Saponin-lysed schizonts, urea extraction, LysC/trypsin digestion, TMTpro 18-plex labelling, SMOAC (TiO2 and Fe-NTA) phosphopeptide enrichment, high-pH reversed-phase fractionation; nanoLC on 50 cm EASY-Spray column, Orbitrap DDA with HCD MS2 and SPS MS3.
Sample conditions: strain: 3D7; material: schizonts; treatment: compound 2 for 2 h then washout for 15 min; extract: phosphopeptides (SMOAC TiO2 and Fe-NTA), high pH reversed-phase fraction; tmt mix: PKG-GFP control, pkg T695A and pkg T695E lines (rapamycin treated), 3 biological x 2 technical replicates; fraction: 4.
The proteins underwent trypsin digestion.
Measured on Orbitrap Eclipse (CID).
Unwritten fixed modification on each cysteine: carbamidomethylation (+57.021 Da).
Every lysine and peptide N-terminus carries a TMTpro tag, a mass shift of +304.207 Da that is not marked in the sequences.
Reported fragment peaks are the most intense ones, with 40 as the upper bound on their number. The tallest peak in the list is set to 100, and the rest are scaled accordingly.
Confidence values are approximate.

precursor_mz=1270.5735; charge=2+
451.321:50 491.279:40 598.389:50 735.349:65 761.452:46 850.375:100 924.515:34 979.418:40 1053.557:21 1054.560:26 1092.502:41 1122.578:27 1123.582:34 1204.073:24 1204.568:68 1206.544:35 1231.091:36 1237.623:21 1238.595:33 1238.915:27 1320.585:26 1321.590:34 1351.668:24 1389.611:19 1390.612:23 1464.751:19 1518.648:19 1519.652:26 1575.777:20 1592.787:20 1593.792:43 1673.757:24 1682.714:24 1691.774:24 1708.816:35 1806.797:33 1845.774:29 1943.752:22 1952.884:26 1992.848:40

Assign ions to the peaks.
451.32  y1 +K
598.39  y2 +F
761.45  y3 +Y
924.52  y4 +Y
1053.56  y5 +E
491.28  b2 +AD
735.35  b4 +ED
850.38  b5 +D
979.42  b6 +E
1092.50  b7 +L
1206.54  b8 +N
1320.59  b9 +N
1122.58  y6-H3PO4
1592.79  y10-H3PO4
1673.76  y10-NH3
1389.61  b10-H3PO4
1518.65  b11-H3PO4
1054.56  y5 isotope
1123.58  y6-H3PO4 isotope
1321.59  b9 isotope
1390.61  b10-H3PO4 isotope
1519.65  b11-H3PO4 isotope

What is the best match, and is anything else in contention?
- ADEDDELNNS[+79.9663]EYYFK, probability 0.99

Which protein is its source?
VAC14 domain-containing protein, putative (PF3D7_1225700, Q8I5G0), residues 98 to 112.

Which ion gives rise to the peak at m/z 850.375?
The signal at m/z 850.375 corresponds to b5, namely the first 5 residues (ADEDD), charge 1+.

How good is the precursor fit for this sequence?
Expected m/z 1270.5717; deviation +1.4 ppm.

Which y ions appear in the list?
y1, y2, y3, y4 and y5.